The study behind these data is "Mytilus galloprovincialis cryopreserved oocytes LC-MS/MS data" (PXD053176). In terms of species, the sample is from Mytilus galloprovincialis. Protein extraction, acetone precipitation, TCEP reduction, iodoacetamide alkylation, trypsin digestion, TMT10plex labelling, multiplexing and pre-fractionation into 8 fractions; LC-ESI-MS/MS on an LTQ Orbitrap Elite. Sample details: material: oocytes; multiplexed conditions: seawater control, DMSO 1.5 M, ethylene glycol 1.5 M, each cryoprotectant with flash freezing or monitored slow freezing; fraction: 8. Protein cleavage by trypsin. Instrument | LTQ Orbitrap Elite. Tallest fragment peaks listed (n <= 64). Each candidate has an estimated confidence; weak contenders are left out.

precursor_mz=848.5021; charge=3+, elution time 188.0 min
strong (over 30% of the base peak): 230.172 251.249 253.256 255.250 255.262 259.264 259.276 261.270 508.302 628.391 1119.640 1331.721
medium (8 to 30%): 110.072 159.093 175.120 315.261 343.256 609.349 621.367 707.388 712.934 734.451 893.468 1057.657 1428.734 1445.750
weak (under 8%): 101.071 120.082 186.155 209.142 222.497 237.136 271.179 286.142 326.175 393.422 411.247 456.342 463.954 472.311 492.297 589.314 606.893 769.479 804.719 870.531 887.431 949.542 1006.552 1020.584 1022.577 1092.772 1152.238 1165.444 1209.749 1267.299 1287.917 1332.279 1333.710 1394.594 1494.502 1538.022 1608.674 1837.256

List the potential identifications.
(+229.16)-ILGDLK(+229.16)NPDLLWTNFGLR
Confidence: 99%

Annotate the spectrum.
120.082 = F immonium, 159.093 = W immonium, 175.120 = y1, 230.172 = intact tag, 271.179 = y2-NH3, 286.142 = internal LGD, 315.261 = a1, 326.175 = internal PDL, 343.256 = b1, 456.342 = b2, 492.297 = y4, 589.314 = y5-NH3, 606.893 = b7^2+, 628.391 = b4, 707.388 = y6, 712.934 = b9^2+, 769.479 = b10^2+, 893.468 = y7, 1006.552 = y8, 1119.640 = y9, 1331.721 = y11, 1428.734 = y12-NH3